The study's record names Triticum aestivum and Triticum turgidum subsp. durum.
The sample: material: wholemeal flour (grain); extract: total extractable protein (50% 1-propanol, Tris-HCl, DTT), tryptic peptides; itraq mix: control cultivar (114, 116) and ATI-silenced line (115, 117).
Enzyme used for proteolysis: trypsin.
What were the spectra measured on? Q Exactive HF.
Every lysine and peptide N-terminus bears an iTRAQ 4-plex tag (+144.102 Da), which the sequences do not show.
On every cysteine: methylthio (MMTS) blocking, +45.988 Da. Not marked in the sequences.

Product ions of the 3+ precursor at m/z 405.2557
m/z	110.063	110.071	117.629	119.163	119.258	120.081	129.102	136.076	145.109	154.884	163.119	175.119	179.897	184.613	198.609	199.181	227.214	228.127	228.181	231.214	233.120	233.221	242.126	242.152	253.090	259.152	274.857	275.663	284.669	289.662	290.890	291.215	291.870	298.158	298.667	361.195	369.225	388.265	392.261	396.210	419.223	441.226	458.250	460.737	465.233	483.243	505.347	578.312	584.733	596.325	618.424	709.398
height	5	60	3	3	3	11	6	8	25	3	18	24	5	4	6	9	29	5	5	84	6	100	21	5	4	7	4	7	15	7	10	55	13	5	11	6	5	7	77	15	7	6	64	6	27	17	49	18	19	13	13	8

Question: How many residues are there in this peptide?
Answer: It has 8 residues.

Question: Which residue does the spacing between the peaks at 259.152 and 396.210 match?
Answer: The residue matching the gap of 137.058 is histidine (H), residue mass 137.059.

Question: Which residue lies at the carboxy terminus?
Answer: Lysine, K.

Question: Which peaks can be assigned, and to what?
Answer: 110.071 = H immonium; 145.109 = intact tag; 198.609 = b2²⁺; 233.120 = b3-H2O²⁺; 242.126 = b3²⁺; 259.152 = b1; 289.662 = b4-H2O²⁺; 291.215 = y1; 298.667 = b4²⁺; 392.261 = y2; 396.210 = b2; 465.233 = b3-H2O; 483.243 = b3; 505.347 = y3; 578.312 = b4-H2O; 596.325 = b4; 618.424 = y4

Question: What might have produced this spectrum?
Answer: NHSIIITK [99%]

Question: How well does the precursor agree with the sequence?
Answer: Error +1.5 ppm vs. calculated m/z 405.2551.

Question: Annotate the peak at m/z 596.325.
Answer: Ion b4 is the peak at m/z 596.325: the first 4 residues (NHSI), charge 1+.

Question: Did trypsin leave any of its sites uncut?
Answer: No missed sites.

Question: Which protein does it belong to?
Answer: Flavone O-methyltransferase 1 (OMT1, Q84N28, Triticum aestivum), residues 179 to 186; the same sequence is also encoded elsewhere (other genes: 18).